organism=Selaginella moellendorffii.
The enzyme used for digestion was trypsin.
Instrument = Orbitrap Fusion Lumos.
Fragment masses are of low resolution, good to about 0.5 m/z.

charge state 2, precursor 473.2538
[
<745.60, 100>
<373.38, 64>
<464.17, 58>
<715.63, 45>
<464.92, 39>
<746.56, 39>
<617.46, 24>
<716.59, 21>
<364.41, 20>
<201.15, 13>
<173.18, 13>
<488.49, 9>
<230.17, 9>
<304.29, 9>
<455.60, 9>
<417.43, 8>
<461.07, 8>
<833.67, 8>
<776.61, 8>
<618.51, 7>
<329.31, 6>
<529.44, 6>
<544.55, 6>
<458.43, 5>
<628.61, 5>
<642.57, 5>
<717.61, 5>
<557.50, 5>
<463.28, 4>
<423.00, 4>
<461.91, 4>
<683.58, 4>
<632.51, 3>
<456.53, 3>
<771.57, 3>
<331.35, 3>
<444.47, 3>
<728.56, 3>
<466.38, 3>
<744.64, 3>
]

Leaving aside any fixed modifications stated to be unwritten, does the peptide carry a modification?
Nope.

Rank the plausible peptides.
TVQEAIER (98%)

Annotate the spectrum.
173.18 = a2; 201.15 = b2; 304.29 = y2; 329.31 = b3; 364.41 = y6-H2O^2; 373.38 = y6^2; 417.43 = y3; 423.00 = y7^2; 458.43 = b4; 464.17 = parent-H2O^2; 488.49 = y4; 529.44 = b5; 617.46 = y5; 618.51 = y5 13C; 642.57 = b6; 728.56 = y6-NH3; 745.60 = y6; 746.56 = y6 13C; 771.57 = b7

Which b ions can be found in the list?
b2, b3, b4, b5, b6 and b7.

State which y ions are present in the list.
y2, y3, y4, y5, y6 and y7.

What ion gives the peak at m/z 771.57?
The signal at m/z 771.57 corresponds to b7, namely the first 7 residues (TVQEAIE), charge 1+.